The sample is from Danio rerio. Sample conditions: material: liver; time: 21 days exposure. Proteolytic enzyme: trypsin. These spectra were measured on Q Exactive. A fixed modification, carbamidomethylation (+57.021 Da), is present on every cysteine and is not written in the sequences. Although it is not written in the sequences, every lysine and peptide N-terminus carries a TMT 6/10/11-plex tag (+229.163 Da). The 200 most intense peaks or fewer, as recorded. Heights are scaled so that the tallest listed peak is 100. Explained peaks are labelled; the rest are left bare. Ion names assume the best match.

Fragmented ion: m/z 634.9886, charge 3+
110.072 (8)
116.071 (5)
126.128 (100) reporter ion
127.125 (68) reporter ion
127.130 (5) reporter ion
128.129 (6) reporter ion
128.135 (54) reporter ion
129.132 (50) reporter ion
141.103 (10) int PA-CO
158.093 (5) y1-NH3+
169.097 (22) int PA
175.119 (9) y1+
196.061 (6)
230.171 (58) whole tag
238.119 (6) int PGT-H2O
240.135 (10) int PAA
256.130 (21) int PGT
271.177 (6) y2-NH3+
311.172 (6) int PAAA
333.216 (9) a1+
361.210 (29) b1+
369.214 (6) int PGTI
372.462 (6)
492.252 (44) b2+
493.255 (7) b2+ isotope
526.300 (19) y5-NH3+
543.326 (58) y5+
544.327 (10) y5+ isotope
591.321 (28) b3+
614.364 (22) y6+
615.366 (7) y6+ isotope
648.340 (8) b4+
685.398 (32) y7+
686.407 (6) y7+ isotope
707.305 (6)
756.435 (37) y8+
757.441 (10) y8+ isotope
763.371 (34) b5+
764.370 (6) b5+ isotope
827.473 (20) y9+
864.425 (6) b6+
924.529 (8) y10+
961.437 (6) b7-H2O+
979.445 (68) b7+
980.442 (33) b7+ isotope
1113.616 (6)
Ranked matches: {"MMVGDTDPAAAAPGTIR": "secure, 99%"}
PTMs: only the fixed ones | Molecular formula: C77[13C]4H136N21[15N]O26S2 | Error: -5.4 ppm | Share of listed intensity explained: 96% | Cleavages seen: 13 of 16 | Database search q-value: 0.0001 | Protein: Nucleoside diphosphate kinase (nme4, A0AB40E4T4) | Residues: 129-145 | Protein's organism: Danio rerio | Order taken from the database: P13-I16